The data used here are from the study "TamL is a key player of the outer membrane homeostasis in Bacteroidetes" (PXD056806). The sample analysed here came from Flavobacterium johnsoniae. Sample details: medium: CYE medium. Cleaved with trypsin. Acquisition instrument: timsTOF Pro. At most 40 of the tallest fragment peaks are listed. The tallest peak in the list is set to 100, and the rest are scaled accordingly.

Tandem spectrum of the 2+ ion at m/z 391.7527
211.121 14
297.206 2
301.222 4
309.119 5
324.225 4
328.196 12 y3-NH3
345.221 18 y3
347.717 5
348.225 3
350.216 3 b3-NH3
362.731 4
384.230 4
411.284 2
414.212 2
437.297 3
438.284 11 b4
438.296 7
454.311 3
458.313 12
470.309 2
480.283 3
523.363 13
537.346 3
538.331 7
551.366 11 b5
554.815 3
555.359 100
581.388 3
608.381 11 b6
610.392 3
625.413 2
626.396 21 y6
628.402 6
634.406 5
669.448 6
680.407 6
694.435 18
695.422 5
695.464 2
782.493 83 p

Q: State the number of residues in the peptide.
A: The peptide has 7 residues.

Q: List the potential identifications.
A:
1. RIPAIGR (confidence 95%)

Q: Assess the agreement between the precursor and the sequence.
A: Since the calculated m/z is 391.7534, the error works out to -1.8 ppm.

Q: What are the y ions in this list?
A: y3 and y6.